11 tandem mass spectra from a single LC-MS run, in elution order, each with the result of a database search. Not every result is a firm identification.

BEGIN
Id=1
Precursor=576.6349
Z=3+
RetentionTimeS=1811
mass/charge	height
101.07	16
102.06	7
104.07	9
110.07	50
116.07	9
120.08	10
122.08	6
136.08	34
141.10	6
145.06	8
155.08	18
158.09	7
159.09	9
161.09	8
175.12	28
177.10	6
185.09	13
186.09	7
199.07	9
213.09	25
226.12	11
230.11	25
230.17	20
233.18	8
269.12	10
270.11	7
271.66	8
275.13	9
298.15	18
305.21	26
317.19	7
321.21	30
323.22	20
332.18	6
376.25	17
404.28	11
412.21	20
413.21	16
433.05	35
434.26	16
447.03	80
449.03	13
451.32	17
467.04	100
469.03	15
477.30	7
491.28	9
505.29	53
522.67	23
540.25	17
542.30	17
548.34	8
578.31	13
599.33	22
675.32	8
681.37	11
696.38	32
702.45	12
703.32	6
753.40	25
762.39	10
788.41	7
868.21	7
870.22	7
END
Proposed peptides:
1. [+304.2071]-AEAPDGQGPGPQAAR via the M+2 peak [99%]
Modified residues: a TMTpro tag on the N-terminus | Measured neutral mass: 1726.883 Da (M+2 peak) | Order not shown by the fragments: A3-D5, G6-Q7, P11-Q12
Peak annotations:
101.07,Q immonium
102.06,E immonium
158.09,y1-17
175.12,y1
270.11,int. PDG
271.66,y5^2
305.21,cleaved tag
317.19,y3
376.25,b1
477.30,a2
505.29,b2
542.30,y5
548.34,a3
599.33,y6
696.38,y7
753.40,y8
788.41,b5

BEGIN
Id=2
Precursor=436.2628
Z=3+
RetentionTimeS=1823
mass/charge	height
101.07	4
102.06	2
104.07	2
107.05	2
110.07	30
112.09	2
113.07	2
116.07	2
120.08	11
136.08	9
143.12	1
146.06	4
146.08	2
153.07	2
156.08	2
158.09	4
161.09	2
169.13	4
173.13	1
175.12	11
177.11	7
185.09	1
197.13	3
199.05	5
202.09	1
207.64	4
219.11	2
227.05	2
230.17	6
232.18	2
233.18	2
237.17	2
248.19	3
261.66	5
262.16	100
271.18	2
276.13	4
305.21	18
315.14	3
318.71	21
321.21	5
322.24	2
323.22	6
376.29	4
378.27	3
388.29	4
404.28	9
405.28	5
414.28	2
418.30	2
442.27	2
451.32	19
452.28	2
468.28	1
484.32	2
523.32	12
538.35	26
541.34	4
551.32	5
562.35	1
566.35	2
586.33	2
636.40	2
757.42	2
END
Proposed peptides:
1. [+304.2071]-FALEVPGLR via the M+1 peak [60%]
Measured neutral mass: 1305.767 Da (M+1 peak)
Peak annotations:
102.06,E immonium
112.09,R-17 immonium
120.08,F immonium
158.09,y1-17
175.12,y1
271.18,y5^2
305.21,cleaved tag
442.27,y4
452.28,b1
523.32,b2
541.34,y5
636.40,b3

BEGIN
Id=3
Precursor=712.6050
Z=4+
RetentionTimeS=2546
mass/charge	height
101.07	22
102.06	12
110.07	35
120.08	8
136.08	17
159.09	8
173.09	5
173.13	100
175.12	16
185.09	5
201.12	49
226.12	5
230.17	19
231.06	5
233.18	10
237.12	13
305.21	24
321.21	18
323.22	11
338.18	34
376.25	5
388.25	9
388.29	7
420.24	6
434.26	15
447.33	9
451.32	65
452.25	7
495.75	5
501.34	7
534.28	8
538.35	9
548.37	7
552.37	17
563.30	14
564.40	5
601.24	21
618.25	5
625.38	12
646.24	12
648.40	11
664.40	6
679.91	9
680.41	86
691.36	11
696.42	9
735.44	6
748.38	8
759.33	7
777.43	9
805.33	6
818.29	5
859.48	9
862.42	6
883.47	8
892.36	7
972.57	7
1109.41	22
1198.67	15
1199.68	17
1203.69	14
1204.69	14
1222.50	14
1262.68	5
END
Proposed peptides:
1. [+304.2071]-EEQGNQTAELQGM[+15.9949]NIDSETK[+304.2071] via the M+1 peak [90%]
Modified residues: a TMTpro tag on the N-terminus, oxidation on M13 and a TMTpro tag on K20 | Measured neutral mass: 2846.391 Da (M+1 peak) | Order not shown by the fragments: Q6-I15, D16-E18
Peak annotations:
101.07,Q immonium
102.06,E immonium
305.21,cleaved tag
434.26,b1
451.32,y1
552.37,y2
563.30,b2
691.36,b3
748.38,b4
862.42,b5
883.47,y5

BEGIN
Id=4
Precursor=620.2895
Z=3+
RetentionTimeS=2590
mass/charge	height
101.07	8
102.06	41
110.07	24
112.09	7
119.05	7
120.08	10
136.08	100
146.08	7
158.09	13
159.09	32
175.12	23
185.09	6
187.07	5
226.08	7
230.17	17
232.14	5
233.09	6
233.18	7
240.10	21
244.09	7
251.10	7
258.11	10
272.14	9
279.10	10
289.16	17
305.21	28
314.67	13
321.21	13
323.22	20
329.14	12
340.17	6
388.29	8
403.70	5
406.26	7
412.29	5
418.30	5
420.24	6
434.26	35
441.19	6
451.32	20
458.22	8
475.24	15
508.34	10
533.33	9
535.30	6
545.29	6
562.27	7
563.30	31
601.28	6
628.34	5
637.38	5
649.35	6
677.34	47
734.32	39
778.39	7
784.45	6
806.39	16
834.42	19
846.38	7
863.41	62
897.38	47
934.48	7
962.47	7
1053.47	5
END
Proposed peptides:
1. [+304.2071]-EENEGVYN[+0.9840]GSWGGR [99%]
Modified residues: a TMTpro tag on the N-terminus and deamidation on N8 | Measured neutral mass: 1857.847 Da | Order not shown by the fragments: N8-G9
Peak annotations:
102.06,E immonium
112.09,R-17 immonium
136.08,Y immonium
158.09,y1-17
159.09,W immonium
175.12,y1
187.07,int. EG
226.08,int. EN-18
232.14,y2
244.09,int. EN
251.10,int. YN[+0.9840]-28
272.14,y3-17
279.10,int. YN[+0.9840]
289.16,y3
305.21,cleaved tag
406.26,a1
434.26,b1
458.22,y4-17
475.24,y4
535.30,a2
545.29,b2-18
562.27,y5
563.30,b2
601.28,y6-18
649.35,a3
677.34,b3
734.32,y7
778.39,a4
806.39,b4
846.38,b5-17
863.41,b5
897.38,y8
934.48,a6
962.47,b6
1053.47,y10

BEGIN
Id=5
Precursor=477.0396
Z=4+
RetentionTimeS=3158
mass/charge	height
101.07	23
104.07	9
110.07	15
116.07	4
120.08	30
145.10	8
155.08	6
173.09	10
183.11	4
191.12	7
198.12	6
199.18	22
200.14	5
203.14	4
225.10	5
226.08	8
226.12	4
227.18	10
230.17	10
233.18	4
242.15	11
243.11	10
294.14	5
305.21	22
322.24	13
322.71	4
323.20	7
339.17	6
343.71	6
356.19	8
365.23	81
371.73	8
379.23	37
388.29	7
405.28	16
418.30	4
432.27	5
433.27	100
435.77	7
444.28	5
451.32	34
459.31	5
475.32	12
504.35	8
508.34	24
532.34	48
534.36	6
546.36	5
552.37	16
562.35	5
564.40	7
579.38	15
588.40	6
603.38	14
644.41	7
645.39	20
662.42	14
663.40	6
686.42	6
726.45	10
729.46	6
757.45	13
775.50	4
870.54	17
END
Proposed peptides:
1. [+304.2071]-QVAT[-18.0106]ALQNLQTK[+304.2071] [90%]
Modified residues: a TMTpro tag on the N-terminus, dehydration on T4 and a TMTpro tag on K12 | Measured neutral mass: 1904.129 Da | Order not shown by the fragments: Q7-Q10
Peak annotations:
101.07,Q immonium
226.12,int. AT[-18.0106]A
305.21,cleaved tag
356.19,int. LQN
405.28,a1
433.27,b1
451.32,y1
504.35,a2
532.34,b2
534.36,y2-18
552.37,y2
603.38,b3
662.42,y3-18
663.40,y3-17
686.42,b4
729.46,a5
757.45,b5
775.50,y4-18
870.54,b6

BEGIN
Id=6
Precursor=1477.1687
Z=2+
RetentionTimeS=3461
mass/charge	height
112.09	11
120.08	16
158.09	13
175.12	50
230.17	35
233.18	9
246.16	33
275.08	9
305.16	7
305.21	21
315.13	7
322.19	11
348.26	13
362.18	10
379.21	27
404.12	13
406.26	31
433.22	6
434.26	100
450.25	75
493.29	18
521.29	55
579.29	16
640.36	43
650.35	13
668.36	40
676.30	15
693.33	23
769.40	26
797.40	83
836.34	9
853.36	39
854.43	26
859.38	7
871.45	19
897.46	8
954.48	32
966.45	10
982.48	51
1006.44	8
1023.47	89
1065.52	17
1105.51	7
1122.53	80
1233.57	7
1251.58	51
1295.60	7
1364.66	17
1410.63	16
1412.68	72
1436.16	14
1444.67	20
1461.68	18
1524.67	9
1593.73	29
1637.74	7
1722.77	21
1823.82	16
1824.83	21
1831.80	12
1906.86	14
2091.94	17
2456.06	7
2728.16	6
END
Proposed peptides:
1. [+304.2071]-ESFEGQM[+15.9949]TEDNIEVGIC[+57.0215]NEAGFR via the M+1 peak [99%]
Modified residues: a TMTpro tag on the N-terminus, oxidation on M7 and carbamidomethylation on C17 | Measured neutral mass: 2952.323 Da (M+1 peak) | Order not shown by the fragments: D10-N11
Peak annotations:
112.09,R-17 immonium
120.08,F immonium
158.09,y1-17
175.12,y1
275.08,int. C[+57.0215]N
305.16,y2-17
305.21,cleaved tag
315.13,int. EGQ
322.19,y2
362.18,y3-17
379.21,y3
404.12,int. C[+57.0215]NE
406.26,a1
433.22,y4-17
434.26,b1
450.25,y4
493.29,a2
521.29,b2
579.29,y5
640.36,a3
650.35,b3-18
668.36,b3
676.30,y6-17
693.33,y6
769.40,a4
797.40,b4
836.34,y7-17
853.36,y7
854.43,b5
954.48,a6
966.45,y8
982.48,b6
1006.44,y9-17
1023.47,y9
1065.52,b7-64
1105.51,y10-17
1122.53,y10
1233.57,y11-18
1251.58,y11
1295.60,b9-64
1364.66,y12
1410.63,b10-64
1444.67,p-64^2
1461.68,y13-17
1524.67,b11-64
1593.73,y14
1722.77,y15
1823.82,y16
1824.83,y16 13C
1906.86,y17-64
2091.94,y19-64

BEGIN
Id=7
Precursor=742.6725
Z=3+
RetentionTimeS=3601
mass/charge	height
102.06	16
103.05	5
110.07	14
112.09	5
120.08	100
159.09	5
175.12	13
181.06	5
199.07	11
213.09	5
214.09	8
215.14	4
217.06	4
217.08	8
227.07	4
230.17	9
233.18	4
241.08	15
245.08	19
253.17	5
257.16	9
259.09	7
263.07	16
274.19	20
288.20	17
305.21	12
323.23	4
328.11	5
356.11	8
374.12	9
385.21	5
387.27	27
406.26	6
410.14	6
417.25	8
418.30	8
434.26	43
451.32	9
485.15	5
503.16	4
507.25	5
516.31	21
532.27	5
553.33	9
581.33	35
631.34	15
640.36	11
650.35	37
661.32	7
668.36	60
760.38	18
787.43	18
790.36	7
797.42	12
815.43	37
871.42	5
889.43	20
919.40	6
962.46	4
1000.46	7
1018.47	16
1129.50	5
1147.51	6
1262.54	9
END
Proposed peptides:
1. [+304.2071]-EFSFM[+15.9949]DEEEEDEIRV via the M+2 peak [99%]
Modified residues: a TMTpro tag on the N-terminus and oxidation on M5 | Measured neutral mass: 2224.996 Da (M+2 peak) | Order not shown by the fragments: R14-V15
Peak annotations:
102.06,E immonium
112.09,R-17 immonium
120.08,F immonium
217.08,int. DE-28
227.07,int. DE-18
241.08,int. EE-18
245.08,int. DE
257.16,y2-17
259.09,int. EE
263.07,int. M[+15.9949]D
274.19,y2
305.21,cleaved tag
356.11,int. DEE-18
374.12,int. DEE
387.27,y3
406.26,a1
410.14,int. FM[+15.9949]D
434.26,b1
503.16,int. DEEE
516.31,y4
553.33,a2
581.33,b2
631.34,y5
640.36,a3
650.35,b3-18
668.36,b3
760.38,y6
787.43,a4
797.42,b4-18
815.43,b4
871.42,y7-18
889.43,y7
962.46,b5
1000.46,y8-18
1018.47,y8
1129.50,y9-18
1147.51,y9
1262.54,y10

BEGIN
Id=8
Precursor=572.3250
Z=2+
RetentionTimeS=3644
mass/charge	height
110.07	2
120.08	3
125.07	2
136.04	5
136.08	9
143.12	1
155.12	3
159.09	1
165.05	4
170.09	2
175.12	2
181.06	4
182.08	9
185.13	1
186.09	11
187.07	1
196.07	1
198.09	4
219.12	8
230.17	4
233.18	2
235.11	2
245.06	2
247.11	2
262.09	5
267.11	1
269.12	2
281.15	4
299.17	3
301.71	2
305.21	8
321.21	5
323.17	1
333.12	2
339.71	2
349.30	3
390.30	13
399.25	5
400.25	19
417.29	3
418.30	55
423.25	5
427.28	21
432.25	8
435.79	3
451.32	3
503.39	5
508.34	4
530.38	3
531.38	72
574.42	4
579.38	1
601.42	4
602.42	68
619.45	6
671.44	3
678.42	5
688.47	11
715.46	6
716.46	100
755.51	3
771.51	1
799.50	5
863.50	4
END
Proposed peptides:
1. [+304.2071]-LLANM[+15.9949]VY [99%]
Modified residues: a TMTpro tag on the N-terminus and oxidation on M5 | Measured neutral mass: 1142.635 Da | Order not shown by the fragments: none
Peak annotations:
136.08,Y immonium
182.08,y1
185.13,int. LA
186.09,int. AN
219.12,int. M[+15.9949]V-28
247.11,int. M[+15.9949]V
262.09,int. NM[+15.9949]
281.15,y2
299.17,int. LAN
305.21,cleaved tag
333.12,int. ANM[+15.9949]
390.30,a1
418.30,b1
503.39,a2
531.38,b2
574.42,a3
602.42,b3
688.47,a4
716.46,b4
799.50,b5-64
863.50,b5

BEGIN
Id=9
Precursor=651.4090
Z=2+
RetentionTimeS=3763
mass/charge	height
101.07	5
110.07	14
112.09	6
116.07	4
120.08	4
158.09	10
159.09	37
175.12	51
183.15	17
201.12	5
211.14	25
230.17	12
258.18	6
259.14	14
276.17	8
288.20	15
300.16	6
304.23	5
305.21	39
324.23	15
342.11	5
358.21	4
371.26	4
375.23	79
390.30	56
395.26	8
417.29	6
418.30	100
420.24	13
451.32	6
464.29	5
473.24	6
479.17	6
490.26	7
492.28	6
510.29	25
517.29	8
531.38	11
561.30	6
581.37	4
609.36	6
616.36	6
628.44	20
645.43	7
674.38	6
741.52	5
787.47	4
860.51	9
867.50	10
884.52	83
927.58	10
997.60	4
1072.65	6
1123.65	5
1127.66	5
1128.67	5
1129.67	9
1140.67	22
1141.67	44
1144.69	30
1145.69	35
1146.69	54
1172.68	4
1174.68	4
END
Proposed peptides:
1. [+304.2071]-IPLLADVTR [99%]
Modified residues: a TMTpro tag on the N-terminus | Measured neutral mass: 1300.803 Da | Order not shown by the fragments: none
Peak annotations:
112.09,R-17 immonium
158.09,y1-17
175.12,y1
183.15,int. PL-28
201.12,int. VT
211.14,int. PL
259.14,y2-17
276.17,y2
300.16,int. LAD
305.21,cleaved tag
324.23,int. PLL
358.21,y3-17
375.23,y3
390.30,a1
395.26,int. PLLA
418.30,b1
473.24,y4-17
490.26,y4
510.29,int. PLLAD
561.30,y5
609.36,int. PLLADV
628.44,b3
674.38,y6
741.52,b4
787.47,y7
867.50,y8-17
884.52,y8
927.58,b6

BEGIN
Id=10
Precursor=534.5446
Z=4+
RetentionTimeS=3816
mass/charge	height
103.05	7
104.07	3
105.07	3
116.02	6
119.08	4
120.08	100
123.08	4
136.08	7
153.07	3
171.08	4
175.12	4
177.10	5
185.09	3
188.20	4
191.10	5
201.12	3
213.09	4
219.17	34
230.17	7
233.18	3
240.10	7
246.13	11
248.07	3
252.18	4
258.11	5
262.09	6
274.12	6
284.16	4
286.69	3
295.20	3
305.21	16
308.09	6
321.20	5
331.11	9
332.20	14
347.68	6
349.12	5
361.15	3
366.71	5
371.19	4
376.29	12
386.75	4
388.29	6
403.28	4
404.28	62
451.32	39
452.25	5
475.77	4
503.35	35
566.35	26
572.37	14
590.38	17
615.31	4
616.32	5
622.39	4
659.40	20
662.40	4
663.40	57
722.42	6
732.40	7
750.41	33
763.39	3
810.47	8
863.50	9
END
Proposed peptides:
1. [+304.2071]-VVSC[+57.0215]LSTC[+57.0215]IFPDK[+304.2071] via the M+1 peak [99%]
Modified residues: a TMTpro tag on the N-terminus, carbamidomethylation on C4, carbamidomethylation on C8 and a TMTpro tag on K13 | Measured neutral mass: 2134.149 Da (M+1 peak) | Order not shown by the fragments: S6-I9
Peak annotations:
120.08,F immonium
185.09,int. PD-28
201.12,int. LS
213.09,int. PD
246.13,int. C[+57.0215]L-28
248.07,int. SC[+57.0215]
262.09,int. TC[+57.0215]
274.12,int. C[+57.0215]L
305.21,cleaved tag
331.11,int. STC[+57.0215]-18
332.20,y3^2
349.12,int. STC[+57.0215]
361.15,int. SC[+57.0215]L
376.29,a1
404.28,b1
451.32,y1
503.35,b2
566.35,y2
572.37,b3-18
590.38,b3
663.40,y3
722.42,a4
732.40,b4-18
750.41,b4
810.47,y4
863.50,b5

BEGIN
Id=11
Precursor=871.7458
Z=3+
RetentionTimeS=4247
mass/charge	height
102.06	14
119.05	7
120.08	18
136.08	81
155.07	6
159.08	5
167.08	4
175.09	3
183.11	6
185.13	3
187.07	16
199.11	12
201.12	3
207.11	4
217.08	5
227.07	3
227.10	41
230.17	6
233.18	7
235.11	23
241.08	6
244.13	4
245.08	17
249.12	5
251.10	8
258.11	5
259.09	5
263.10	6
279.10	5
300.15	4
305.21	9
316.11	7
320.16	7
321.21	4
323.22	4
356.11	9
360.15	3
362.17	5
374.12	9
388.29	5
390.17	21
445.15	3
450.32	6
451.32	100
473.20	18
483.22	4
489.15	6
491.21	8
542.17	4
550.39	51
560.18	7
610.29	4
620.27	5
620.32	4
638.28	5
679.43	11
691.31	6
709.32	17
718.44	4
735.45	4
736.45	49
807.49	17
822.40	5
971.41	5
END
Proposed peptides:
1. DFPEYTFAIADEEDYAGEVK[+304.2071] [90%]
Modified residues: a TMTpro tag on K20 | Measured neutral mass: 2612.216 Da | Order not shown by the fragments: D1-F2, E4-A8, I9-Y15
Peak annotations:
102.06,E immonium
120.08,F immonium
136.08,Y immonium
159.08,int. AD-28
185.13,int. AI
187.07,int. AD
199.11,int. PE-28
217.08,int. DE-28
227.07,int. DE-18
227.10,int. PE
235.11,a2
241.08,int. EE-18
245.08,int. DE
249.12,int. TF
251.10,int. DY-28
258.11,int. AGE
259.09,int. EE
263.10,b2
279.10,int. DY
300.15,int. IAD
305.21,cleaved tag
316.11,int. ADE
320.16,int. TFA
356.11,int. DEE-18
360.15,b3
374.12,int. DEE
390.17,int. PEY
445.15,int. ADEE
451.32,y1
483.22,int. YTFA
489.15,int. DEED
491.21,int. PEYT
550.39,y2
638.28,int. PEYTF
679.43,y3
709.32,int. PEYTFA
718.44,y4-18
736.45,y4
807.49,y5
971.41,b8

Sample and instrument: Sample from Homo sapiens. Experimental condition: strain: PC3; fraction: 18. Digestion was done with trypsin. Recorded with HCD fragmentation (instrument: Q Exactive).